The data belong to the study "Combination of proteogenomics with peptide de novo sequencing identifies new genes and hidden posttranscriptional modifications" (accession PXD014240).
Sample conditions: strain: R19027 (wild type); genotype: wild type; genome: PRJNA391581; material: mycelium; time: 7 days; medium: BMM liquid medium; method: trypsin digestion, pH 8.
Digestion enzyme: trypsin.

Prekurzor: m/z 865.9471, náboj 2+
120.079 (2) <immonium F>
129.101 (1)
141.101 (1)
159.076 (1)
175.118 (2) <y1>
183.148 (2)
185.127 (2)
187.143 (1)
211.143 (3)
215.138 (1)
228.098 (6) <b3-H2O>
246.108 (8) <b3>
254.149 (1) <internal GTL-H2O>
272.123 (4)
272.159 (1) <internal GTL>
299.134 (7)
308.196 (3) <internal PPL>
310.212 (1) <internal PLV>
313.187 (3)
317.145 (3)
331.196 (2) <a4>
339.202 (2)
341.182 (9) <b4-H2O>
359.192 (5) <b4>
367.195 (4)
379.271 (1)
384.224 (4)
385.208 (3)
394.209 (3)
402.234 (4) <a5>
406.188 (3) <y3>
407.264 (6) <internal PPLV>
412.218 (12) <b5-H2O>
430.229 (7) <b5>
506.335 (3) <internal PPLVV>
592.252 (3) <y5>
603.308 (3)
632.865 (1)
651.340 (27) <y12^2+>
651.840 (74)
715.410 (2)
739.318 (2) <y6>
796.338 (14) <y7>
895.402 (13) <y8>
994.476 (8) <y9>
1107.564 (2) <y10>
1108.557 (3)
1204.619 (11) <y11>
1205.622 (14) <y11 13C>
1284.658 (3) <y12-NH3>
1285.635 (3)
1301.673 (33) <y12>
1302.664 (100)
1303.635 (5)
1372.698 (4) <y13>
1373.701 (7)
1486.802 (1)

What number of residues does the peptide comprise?
Residue count: 17.

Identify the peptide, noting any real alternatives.
1. SGTLAPPLVVGFGEAC(+57.02)R, probability 99%

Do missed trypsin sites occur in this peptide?
No missed sites.